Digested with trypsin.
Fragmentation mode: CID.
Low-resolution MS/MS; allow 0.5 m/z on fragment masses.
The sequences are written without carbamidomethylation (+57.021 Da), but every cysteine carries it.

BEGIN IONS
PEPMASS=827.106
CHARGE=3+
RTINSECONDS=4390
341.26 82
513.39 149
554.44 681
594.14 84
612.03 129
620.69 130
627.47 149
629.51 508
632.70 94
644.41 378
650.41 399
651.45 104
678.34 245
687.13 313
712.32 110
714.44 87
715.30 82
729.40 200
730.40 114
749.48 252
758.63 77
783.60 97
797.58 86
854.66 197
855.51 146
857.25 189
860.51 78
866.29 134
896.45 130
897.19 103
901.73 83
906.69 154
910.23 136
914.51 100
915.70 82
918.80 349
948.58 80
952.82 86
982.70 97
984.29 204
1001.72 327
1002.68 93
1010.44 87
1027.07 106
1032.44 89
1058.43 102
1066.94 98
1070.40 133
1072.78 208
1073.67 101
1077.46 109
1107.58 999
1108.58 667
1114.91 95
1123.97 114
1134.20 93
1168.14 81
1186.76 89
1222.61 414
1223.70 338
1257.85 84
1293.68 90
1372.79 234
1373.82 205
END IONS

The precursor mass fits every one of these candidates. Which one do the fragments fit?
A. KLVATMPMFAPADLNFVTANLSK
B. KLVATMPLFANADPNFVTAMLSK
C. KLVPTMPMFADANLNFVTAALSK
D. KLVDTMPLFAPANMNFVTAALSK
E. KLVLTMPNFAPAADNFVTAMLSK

Selected: B, KLVATMPLFANADPNFVTAMLSK. Ion types: b and y; matched: 14 for A, 28 for B, 7 for C, 5 for D and 14 for E.

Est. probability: 99%
Ions assigned: 341.26 is b3, 513.39 is b5, 554.44 is y10++, 594.14 is b11++, 612.03 is y11++, 629.51 is b12++, 644.41 is b6, 650.41 is y6, 651.45 is y6 M+1, 687.13 is b13++, 749.48 is y7, 783.60 is b15-H2O++, 854.66 is b8, 866.29 is b16++, 896.45 is y8, 906.69 is b17-H2O++, 918.80 is y17++, 984.29 is y18++, 1001.72 is b19++ or b9, 1070.40 is y20++, 1072.78 is b10, 1073.67 is b10 M+1, 1107.58 is y10, 1108.58 is y10 M+1, 1123.97 is b21++, 1186.76 is b11, 1222.61 is y11, 1223.70 is y11 M+1, 1257.85 is b12, 1293.68 is y12, 1372.79 is b13, 1373.82 is b13 M+1